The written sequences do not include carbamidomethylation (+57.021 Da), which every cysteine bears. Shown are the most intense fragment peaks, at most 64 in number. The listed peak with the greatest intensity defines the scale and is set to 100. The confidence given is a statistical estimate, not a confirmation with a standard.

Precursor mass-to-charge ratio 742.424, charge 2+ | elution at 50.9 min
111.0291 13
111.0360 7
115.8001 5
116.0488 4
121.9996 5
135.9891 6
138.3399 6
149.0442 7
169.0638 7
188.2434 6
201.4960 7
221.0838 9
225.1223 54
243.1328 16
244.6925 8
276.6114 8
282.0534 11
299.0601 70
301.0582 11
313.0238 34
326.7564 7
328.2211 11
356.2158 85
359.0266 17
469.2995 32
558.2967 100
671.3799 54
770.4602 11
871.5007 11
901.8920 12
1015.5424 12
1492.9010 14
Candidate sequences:
#1 [Acetyl]-SIILSGTVLPSAQR: 0.65
#2 [Acetyl]-SILLSGTVLPSAQR: 0.30
These differ only by I and L, which have the same mass.
Peak annotations, assuming the first:
  225.1223 b2-H2O
  243.1328 b2
  328.2211 a3
  356.2158 b3
  469.2995 b4
  558.2967 y5
  671.3799 y6
  871.5007 y8
  1015.5424 y10

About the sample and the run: Material from Homo sapiens was analysed. Protease for the digest: trypsin. The spectra were recorded with HCD fragmentation.